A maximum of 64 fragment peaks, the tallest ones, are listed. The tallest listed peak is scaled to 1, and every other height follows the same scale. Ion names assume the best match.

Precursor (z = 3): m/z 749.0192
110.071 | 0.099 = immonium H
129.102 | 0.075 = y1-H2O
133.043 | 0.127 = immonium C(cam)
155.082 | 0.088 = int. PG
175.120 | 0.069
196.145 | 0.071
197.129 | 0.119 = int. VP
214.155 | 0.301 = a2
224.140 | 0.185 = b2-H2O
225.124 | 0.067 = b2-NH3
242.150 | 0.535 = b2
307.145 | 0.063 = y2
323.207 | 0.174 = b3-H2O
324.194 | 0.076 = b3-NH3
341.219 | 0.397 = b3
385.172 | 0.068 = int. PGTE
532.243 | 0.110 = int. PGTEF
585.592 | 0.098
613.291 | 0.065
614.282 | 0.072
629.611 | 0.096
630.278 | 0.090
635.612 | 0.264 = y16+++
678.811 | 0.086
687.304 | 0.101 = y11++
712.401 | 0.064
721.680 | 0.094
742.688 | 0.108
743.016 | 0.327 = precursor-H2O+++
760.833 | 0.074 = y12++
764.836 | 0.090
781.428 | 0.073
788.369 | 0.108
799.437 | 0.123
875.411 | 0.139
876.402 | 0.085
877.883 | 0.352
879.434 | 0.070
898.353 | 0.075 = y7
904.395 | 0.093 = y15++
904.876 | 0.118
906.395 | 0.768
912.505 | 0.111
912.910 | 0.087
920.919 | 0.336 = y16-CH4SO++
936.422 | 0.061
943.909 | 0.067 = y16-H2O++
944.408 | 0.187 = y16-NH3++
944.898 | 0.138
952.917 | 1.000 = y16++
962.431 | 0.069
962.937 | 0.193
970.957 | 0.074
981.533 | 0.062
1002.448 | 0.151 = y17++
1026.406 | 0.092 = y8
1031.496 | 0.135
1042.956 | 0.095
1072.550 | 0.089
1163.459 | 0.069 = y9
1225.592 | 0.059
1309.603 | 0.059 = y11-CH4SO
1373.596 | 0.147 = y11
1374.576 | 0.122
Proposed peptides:
  QLVPGTEFPLHQENSNM(ox)C(cam)K, 0.99
Mods: oxidation on M17 and carbamidomethylation on C18
Molecular formula: C95H149N27O32S2
Calculated monoisotopic mass: 2244.0303 Da
Explained intensity: 57%
Backbone bonds with an ion: 9 of 18
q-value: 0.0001
Residues whose order the peaks leave open: Q1-L2, G5-E7, P9-L10, E13-M17, C18-K19

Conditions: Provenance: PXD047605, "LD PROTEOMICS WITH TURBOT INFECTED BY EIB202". This one is from Scophthalmus maximus. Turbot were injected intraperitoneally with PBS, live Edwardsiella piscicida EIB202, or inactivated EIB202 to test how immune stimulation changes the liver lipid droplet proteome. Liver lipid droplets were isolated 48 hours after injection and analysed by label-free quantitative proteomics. Enzymatic digestion was performed using trypsin. Setup: Q Exactive HF, HCD.